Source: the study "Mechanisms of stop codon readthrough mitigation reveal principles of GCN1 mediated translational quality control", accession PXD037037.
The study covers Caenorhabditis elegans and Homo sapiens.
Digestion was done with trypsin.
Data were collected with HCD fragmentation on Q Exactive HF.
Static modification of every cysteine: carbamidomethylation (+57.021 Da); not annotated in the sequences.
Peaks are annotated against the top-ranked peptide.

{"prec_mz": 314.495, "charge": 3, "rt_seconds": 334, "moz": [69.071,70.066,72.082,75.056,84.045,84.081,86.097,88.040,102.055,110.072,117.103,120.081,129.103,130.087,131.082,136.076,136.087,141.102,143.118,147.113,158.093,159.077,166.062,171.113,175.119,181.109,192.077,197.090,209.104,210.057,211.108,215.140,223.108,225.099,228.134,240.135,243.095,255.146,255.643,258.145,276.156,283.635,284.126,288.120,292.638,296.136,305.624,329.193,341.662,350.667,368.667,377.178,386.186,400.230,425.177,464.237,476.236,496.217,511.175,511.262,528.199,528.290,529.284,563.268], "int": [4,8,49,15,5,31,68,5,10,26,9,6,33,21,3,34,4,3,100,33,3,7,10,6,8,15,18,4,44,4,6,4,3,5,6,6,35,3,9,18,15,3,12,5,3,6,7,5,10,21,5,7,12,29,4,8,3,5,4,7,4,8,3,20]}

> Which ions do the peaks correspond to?
| m/z | ion |
|---|---|
| 143.12 | a2+ |
| 86.10 | imm L/I |
| 209.10 | internal AH |
| 147.11 | y1+ |
| 129.10 | y1-H2O+ |
| 84.08 | imm K-NH3 |
| 110.07 | imm H |
| 130.09 | y1-NH3+ |
| 350.67 | y6++ |
| 563.27 | y5+ |
| 258.15 | y2-H2O+ |
| 276.16 | y2+ |
| 181.11 | internal AH-CO |
| 386.19 | y7++ |
| 102.06 | imm E |
| 341.66 | y6-H2O++ |
| 159.08 | internal SA |
| 377.18 | y7-H2O++ |
| 171.11 | b2+ |
| 296.14 | internal AHS |
| 225.10 | internal HS |
| 288.12 | internal SAE |
| 84.05 | imm E-H2O |
| 425.18 | internal HSAE |
| 476.24 | y4+ |
| 131.08 | internal SA-CO |

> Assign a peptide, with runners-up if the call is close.
GIAHSAEEK
Match confidence: almost certain, 99%

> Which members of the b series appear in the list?
b2.

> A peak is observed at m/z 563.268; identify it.
The peak at m/z 563.268 is y5+: the last 5 residues (SAEEK), charge 1+.

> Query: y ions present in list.
y1, y2, y4, y5, y6 and y7.